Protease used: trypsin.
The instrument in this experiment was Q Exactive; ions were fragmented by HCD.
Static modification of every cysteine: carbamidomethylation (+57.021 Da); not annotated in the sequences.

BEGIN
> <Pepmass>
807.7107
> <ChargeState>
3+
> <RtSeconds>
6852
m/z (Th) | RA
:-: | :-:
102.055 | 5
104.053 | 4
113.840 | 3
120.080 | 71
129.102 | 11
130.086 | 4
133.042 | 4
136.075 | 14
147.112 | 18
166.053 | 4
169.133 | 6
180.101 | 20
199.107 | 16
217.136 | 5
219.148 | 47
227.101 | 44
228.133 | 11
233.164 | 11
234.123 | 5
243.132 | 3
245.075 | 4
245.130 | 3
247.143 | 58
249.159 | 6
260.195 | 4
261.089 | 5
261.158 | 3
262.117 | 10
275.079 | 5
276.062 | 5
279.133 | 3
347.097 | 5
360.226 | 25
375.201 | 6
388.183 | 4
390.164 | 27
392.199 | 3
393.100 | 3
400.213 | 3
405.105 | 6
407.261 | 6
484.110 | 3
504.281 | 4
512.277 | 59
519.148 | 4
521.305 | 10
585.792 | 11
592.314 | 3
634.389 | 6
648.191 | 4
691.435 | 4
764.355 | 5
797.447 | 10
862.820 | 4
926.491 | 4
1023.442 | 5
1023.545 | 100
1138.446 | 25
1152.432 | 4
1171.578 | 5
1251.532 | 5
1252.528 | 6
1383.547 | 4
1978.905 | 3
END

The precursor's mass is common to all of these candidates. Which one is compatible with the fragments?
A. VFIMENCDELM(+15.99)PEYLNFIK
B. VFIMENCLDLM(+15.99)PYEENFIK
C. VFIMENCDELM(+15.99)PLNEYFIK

Choose A, VFIMENCDELM(+15.99)PEYLNFIK.

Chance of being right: 99%
Marked peaks: y1 at 147.11, y2 at 260.20, y3 at 407.26, y4 at 521.31, y4^2 at 261.16, y5 at 634.39, y6 at 797.45, y7 at 926.49, y8 at 1023.55, y8^2 at 512.28, y9^2 at 585.79, b2 at 247.14, b3 at 360.23, b9 at 1138.45, b10 at 1251.53, y1-H2O at 129.10, y1-NH3 at 130.09, y4-NH3 at 504.28, a2 at 219.15, internal PE-CO at 199.11, internal IM-CO at 217.14, internal PE at 227.10, internal LN at 228.13, internal NF-CO at 234.12, internal EL at 243.13, internal DE at 245.08, internal IM at 245.13, internal ME at 261.09, internal NF at 262.12, internal NC at 275.08, internal CD at 276.06, internal LNF at 375.20, internal ELM(+15.99) at 390.16, internal FIM at 392.20, internal CDE at 405.11, internal ENCD at 519.15, internal PEYLNF at 764.36, imm(E) at 102.06, imm(M) at 104.05, imm(F) at 120.08, imm(C(cam)) at 133.04, imm(Y) at 136.08, b10+i at 1252.53